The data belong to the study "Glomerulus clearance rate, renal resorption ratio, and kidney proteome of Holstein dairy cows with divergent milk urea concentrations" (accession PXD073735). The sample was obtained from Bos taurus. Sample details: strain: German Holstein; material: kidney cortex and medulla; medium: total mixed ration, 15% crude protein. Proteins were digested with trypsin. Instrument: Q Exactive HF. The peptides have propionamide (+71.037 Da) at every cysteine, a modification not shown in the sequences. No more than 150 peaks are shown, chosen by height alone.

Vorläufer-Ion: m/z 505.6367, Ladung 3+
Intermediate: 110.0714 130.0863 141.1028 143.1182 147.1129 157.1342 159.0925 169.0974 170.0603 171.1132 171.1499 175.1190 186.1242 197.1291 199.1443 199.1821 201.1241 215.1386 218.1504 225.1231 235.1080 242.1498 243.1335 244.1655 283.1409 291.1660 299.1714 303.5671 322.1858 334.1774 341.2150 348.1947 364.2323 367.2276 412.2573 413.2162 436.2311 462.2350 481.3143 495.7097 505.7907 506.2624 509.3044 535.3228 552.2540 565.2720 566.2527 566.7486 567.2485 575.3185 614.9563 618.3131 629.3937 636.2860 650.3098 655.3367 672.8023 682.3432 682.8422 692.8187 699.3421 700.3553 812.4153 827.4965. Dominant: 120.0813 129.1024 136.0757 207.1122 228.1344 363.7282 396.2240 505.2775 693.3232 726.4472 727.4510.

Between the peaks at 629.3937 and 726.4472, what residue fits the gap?
The separation is 97.0535, consistent with proline (P) at residue mass 97.0528.

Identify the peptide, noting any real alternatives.
- YAVQLLTPANLLAK: 99%

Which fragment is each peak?
m/z 129.10: y1-H2O
m/z 130.09: y1-NH3
m/z 136.08: immonium Y
m/z 147.11: y1
m/z 201.12: y2-NH3
m/z 207.11: a2
m/z 218.15: y2
m/z 235.11: b2
m/z 283.14: int PAN
m/z 299.17: int AVQ
m/z 334.18: b3
m/z 363.73: y7++
m/z 364.23: y7++ 13C
m/z 396.22: int PANL
m/z 412.26: int AVQL
m/z 462.24: b4
m/z 509.30: int PANLL
m/z 575.32: b5
m/z 629.39: y6
m/z 726.45: y7
m/z 727.45: y7 13C
m/z 827.50: y8